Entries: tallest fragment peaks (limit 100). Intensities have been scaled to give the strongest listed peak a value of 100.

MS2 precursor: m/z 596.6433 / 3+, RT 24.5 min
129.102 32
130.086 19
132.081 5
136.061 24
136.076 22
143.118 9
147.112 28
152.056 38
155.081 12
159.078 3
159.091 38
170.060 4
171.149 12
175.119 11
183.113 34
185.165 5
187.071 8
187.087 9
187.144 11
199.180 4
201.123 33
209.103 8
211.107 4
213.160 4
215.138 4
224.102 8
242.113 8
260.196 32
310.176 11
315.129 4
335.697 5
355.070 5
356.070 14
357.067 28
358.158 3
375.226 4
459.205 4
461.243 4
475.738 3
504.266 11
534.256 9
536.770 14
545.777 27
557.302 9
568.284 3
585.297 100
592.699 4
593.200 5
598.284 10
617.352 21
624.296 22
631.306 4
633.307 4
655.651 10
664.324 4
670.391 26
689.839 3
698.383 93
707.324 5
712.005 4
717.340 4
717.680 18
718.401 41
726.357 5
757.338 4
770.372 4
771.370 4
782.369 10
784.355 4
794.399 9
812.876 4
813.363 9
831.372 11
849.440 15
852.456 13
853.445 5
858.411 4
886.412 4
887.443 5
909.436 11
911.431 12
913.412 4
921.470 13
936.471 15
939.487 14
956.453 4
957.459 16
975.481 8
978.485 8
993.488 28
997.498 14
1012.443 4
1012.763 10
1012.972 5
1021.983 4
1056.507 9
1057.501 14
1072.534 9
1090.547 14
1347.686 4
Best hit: LREGELPGSMTLEDLK [confident]
Molecular formula: C76H130N20O27S; Theoretical neutral mass: 1786.9135 Da; Source protein: Glutathione hydrolase proenzyme (CCNA_00565, A0A0H3C5S0); Residues: 254-269; Organism: Caulobacter vibrioides; Neutral mass: 1786.908 Da
Identified fragments: 129.102: y1-H2O, 130.086: y1-NH3, 147.112: y1, 155.081: int PG, 159.078: int EG-CO, 187.071: int EG, 187.144: int TL-CO, 215.138: int TL, 224.102: int PGS-H2O, 242.113: int PGS, 260.196: y2, 358.158: int LED, 375.226: y3, 461.243: b9-H2O++, 504.266: y4, 536.770: y10-H2O++, 545.777: y10++, 557.302: a5, 585.297: b5, 617.352: y5, 670.391: a6, 698.383: b6, 718.401: y6, 849.440: y7, 852.456: b8, 921.470: b9-H2O, 936.471: y8, 939.487: b9, 975.481: y9-H2O, 993.488: y9, 1072.534: y10-H2O, 1090.547: y10

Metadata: This one is from Caulobacter vibrioides NA1000. Proteolytic enzyme: trypsin. Acquisition: HCD on Q Exactive.